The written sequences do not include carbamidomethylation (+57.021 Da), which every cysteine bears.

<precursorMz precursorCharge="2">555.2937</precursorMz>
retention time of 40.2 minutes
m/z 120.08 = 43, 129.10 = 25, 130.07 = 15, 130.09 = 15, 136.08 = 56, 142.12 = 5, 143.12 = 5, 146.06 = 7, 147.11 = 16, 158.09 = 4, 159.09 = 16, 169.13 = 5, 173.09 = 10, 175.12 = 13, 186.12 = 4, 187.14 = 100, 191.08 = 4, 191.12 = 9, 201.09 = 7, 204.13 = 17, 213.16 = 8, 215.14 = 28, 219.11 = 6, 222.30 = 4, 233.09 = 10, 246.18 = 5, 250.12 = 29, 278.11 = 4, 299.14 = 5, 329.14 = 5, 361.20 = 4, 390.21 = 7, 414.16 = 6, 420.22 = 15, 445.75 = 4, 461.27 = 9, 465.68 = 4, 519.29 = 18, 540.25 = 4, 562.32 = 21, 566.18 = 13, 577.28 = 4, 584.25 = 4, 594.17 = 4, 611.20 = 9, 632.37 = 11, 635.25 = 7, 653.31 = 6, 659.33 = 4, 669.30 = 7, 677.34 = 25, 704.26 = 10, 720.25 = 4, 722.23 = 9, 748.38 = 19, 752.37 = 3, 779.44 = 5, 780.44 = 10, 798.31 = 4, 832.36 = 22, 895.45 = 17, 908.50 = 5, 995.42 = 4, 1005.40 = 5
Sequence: TLFAN[Deamidated]TGGTVK
Probability correct: 0.99
Modified residues: deamidation on N5; Formula: C49H80N12O17; Monoisotopic mass: 1108.5764 Da; Matched intensity: 41%; Bond coverage: 7 of 10; Protein match: Polypyrimidine tract-binding protein 2 (Ptbp2, Q91Z31); Position in protein: 473-483; Taxon: Mus musculus; Measured neutral mass: 1108.573 Da; Order not fixed by the main ion series: T1-L2, G7-T9
Ion assignments:
y1: 147.11
y2: 246.18
y5: 461.27
y6: 562.32
y7: 677.34
y8: 748.38
y9: 895.45
b2: 215.14
y1-H2O: 129.10
y1-NH3: 130.09
y7-H2O: 659.33
a2: 187.14
immonium F: 120.08

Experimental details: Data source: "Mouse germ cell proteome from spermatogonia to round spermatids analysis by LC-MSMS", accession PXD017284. Species of origin: Mus musculus. The sample: material: male germ cells; fraction: fraction 2. The proteins underwent trypsin digestion. Recorded with HCD fragmentation (instrument: Q Exactive HF).